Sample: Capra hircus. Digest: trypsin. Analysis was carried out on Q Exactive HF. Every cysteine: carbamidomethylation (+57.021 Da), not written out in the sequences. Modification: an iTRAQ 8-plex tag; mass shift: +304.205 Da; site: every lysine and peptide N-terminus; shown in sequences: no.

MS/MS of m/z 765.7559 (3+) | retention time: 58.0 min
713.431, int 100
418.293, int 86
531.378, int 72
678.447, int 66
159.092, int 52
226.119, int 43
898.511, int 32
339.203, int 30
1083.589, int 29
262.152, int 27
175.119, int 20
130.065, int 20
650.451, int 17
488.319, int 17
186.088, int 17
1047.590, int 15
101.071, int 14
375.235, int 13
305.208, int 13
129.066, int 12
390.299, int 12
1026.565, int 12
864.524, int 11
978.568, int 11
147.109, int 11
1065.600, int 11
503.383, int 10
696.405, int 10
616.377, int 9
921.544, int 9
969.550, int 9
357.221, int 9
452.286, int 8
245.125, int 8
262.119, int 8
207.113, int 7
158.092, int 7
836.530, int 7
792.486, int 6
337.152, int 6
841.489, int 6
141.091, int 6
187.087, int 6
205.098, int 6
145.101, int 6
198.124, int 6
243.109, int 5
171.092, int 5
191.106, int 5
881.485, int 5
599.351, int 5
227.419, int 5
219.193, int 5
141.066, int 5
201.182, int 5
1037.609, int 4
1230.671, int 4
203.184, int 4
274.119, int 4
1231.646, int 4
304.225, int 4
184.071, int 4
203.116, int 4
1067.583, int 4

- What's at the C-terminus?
  Residue: arginine (R).

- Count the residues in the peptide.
  The peptide has 19 residues.

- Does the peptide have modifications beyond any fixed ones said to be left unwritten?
  No, nothing to report.

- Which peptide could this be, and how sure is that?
  LLFWGGSFGGAGQPQLISR
Certainty: 99%
Other contenders: none

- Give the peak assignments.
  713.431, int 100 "y6"
418.293, int 86 "b1"
531.378, int 72 "b2"
678.447, int 66 "b3"
159.092, int 52 "Imm-W"
226.119, int 43 "QP internal"
898.511, int 32 "y8"
339.203, int 30 "PQL internal"
1083.589, int 29 "y11"
262.152, int 27 "y2"
175.119, int 20 "y1"
130.065, int 20 "?"
650.451, int 17 "a3"
488.319, int 17 "y4"
186.088, int 17 "GQ internal"
1047.590, int 15 "b7-H2O"
101.071, int 14 "Imm-Q"
375.235, int 13 "y3"
305.208, int 13 "?"
129.066, int 12 "GA internal"
390.299, int 12 "a1"
1026.565, int 12 "y10"
864.524, int 11 "b4"
978.568, int 11 "b6"
147.109, int 11 "?"
1065.600, int 11 "b7"
503.383, int 10 "a2"
696.405, int 10 "y6-NH3"
616.377, int 9 "y5"
921.544, int 9 "b5"
969.550, int 9 "y9"
357.221, int 9 "y6++"
452.286, int 8 "PQLI internal"
245.125, int 8 "y2-NH3"
262.119, int 8 "FGG internal"
207.113, int 7 "?"
158.092, int 7 "y1-NH3"
836.530, int 7 "a4"
792.486, int 6 "?"
337.152, int 6 "?"
841.489, int 6 "y7"
141.091, int 6 "?"
187.087, int 6 "?"
205.098, int 6 "FG internal"
145.101, int 6 "?"
198.124, int 6 "QP-CO internal"
243.109, int 5 "GGAG internal"
171.092, int 5 "?"
191.106, int 5 "?"
881.485, int 5 "y8-NH3"
599.351, int 5 "y5-NH3"
227.419, int 5 "?"
219.193, int 5 "?"
141.066, int 5 "?"
201.182, int 5 "?"
1037.609, int 4 "a7"
1230.671, int 4 "y12"
203.184, int 4 "?"
274.119, int 4 "?"
1231.646, int 4 "?"
304.225, int 4 "?"
184.071, int 4 "?"
203.116, int 4 "?"
1067.583, int 4 "?"

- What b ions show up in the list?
  b1, b2, b3, b4, b5, b6 and b7.